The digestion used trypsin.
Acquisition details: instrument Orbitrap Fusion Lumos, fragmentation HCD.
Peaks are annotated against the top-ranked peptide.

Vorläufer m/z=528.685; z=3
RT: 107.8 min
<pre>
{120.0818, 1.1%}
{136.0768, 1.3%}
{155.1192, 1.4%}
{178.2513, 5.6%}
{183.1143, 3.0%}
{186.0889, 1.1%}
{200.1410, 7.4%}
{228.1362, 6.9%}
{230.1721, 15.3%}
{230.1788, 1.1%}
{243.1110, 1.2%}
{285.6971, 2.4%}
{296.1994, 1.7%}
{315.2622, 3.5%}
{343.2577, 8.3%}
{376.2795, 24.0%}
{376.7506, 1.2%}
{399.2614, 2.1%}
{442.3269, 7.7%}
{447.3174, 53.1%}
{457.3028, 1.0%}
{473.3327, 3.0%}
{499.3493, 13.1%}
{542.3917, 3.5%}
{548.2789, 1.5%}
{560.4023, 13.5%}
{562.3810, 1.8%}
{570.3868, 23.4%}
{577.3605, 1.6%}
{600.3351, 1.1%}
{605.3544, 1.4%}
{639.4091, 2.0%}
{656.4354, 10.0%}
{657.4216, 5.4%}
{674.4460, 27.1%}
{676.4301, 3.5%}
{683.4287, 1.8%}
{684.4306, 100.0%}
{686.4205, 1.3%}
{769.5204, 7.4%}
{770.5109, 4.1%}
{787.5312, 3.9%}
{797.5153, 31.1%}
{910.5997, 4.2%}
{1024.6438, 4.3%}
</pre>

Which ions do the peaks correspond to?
{"y1": 376.2795, "y2": 447.3174, "y3": 560.4023, "y4": 674.4460, "y5": 787.5312, "b1": 343.2577, "b2": 442.3269, "b3": 499.3493, "b4": 570.3868, "b5": 684.4306, "b6": 797.5153, "b7": 910.5997, "b8": 1024.6438, "y3-18": 542.3917, "y4-18": 656.4354, "y4-17": 657.4216, "y5-17": 770.5109, "a1": 315.2622, "a6": 769.5204, "AN internal": 186.0889, "NI-28 internal": 200.1410, "NI internal": 228.1362, "GAN internal": 243.1110, "intact tag": 230.1721}

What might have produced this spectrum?
(+229.16)-IVGANILNIAK(+229.16) (prob. 99%)

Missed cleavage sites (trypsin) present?
No, none.

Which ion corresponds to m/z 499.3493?
That's b3 at m/z 499.3493, in other words the first 3 residues (IVG), charge 1+.